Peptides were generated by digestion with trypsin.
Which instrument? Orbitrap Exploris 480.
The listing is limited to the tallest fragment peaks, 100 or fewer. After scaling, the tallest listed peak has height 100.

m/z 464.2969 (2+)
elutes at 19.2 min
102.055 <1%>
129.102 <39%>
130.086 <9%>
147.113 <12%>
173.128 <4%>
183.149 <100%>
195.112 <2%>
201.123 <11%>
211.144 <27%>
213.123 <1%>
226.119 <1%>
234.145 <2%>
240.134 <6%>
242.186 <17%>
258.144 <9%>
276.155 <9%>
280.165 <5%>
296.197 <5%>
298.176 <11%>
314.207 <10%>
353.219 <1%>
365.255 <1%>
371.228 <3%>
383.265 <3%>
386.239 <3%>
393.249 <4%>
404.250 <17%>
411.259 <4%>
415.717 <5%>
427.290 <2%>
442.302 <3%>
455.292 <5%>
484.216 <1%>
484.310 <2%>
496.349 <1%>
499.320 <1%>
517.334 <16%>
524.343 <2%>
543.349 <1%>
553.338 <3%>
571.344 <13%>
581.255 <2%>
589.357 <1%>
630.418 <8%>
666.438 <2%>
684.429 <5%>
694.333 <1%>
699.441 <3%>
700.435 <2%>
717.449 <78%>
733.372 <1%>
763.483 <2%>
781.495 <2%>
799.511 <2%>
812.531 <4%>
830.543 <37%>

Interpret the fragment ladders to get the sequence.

The neutral mass of the precursor (m/z 464.2969, 2+) is 926.579 Da.

y series, read from the C-terminus, beginning at water plus a proton (19.018):
y1 147.113: +128.095 = K
y2 276.155: +129.042 = E
y3 404.250: +128.095 = K
y4 517.334: +113.084 = L/I
y5 630.418: +113.084 = L/I
y6 717.449: +87.031 = S
Whole peptide (MH+) minus the last y ion: 210.14 = possibly L/I + P

We read the b series from the N-terminus, starting from a proton (1.007):
b2 211.144: +210.137 = possibly L/I + P
b3 298.176: +87.032 = S
b4 411.259: +113.083 = L/I
b5 524.343: +113.084 = L/I
Last b -> MH+ - H2O (whole peptide): 385.23 = a gap that this step does not resolve

So far the sequence reads <gap 210.137>SLLKEK, with masses in place of the unread parts. L is written for L/I.

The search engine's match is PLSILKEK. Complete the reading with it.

210.137 = PL (calculated 210.137)
Its calculated mass is 926.580 Da, and the precursor gives 926.579.

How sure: 99%
Marked peaks:
m/z 183.149: a2
m/z 717.449: y6
m/z 129.102: y1-H2O
m/z 211.144: b2
m/z 242.186: internal-LK
m/z 404.250: y3
m/z 517.334: y4
m/z 147.113: y1
m/z 201.123: internal-LS
m/z 298.176: b3
m/z 314.207: internal-LSI
m/z 276.155: y2
m/z 130.086: y1-NH3
m/z 258.144: y2-H2O
m/z 630.418: y5
m/z 280.165: b3-H2O
m/z 296.197: internal-LSI-H2O
m/z 455.292: precursor-H2O(2+)
m/z 393.249: b4-H2O
m/z 812.531: y7-H2O
m/z 173.128: internal-LS-CO
m/z 411.259: b4
m/z 386.239: y3-H2O
m/z 699.441: y6-H2O
m/z 371.228: internal-LKE
m/z 442.302: internal-SILK
m/z 383.265: a4
m/z 427.290: internal-LSIL
m/z 524.343: b5
m/z 484.310: internal-ILKE
m/z 499.320: y4-H2O
m/z 496.349: a5
m/z 353.219: internal-LKE-H2O
m/z 102.055: E immonium